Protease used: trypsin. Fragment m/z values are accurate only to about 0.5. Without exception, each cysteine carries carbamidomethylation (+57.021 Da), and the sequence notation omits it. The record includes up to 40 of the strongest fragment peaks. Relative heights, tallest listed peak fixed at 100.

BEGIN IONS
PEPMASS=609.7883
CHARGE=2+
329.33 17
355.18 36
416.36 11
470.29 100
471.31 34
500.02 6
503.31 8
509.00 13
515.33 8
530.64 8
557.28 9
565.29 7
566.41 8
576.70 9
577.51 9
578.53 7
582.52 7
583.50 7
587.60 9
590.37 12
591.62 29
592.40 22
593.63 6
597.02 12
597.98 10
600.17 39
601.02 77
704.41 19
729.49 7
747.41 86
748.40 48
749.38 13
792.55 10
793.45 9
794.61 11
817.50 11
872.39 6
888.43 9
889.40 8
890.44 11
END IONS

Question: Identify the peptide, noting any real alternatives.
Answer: SANELNSSSPGR (prob. 0.99)

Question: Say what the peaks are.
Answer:
329.33 y3
416.36 y4
503.31 y5
590.37 y6
704.41 y7
817.50 y8
566.41 y11^2
515.33 b5
890.44 b9
872.39 b9-H2O
601.02 precursor-H2O^2

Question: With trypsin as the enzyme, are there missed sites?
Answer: No site was missed.

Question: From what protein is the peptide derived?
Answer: Rab-GAP TBC domain-containing protein (A0A8W8JG77), residues 617 to 628; number of other genes with the same peptide: 3.